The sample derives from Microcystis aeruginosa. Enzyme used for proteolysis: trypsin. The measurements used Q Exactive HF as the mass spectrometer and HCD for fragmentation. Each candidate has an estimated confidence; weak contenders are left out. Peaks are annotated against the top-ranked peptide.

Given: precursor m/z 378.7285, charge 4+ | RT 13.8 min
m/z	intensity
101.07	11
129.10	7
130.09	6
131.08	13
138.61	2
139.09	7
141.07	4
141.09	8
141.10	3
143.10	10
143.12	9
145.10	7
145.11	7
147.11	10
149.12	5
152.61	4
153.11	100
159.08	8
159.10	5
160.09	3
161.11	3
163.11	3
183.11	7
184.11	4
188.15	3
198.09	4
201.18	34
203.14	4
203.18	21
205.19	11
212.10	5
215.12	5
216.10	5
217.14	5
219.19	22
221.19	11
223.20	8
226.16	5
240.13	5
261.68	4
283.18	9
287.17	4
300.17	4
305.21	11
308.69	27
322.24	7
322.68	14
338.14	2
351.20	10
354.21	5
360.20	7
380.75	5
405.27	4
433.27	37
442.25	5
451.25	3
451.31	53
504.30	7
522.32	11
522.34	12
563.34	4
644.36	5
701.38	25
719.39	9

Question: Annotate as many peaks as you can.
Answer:
y1 451.31
b1 433.27
b5-H2O 701.38
y2 522.34
tag ion 305.21
b5 719.39
b2 504.30
internal SAG 216.10
y1++ 226.16
b4-H2O 644.36
a1 405.27
y2++ 261.68
a3 563.34

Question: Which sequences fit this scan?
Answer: (+304.21)-QASAGLSAAK(+304.21)
Probability: 0.99

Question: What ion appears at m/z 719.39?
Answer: m/z 719.39 = b5; the first 5 residues (QASAG), charge 1+.

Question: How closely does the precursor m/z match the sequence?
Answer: The calculated m/z is 378.7305, so the error is -5.3 ppm.

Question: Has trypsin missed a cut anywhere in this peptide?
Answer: There are none.

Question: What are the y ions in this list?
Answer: y1 and y2.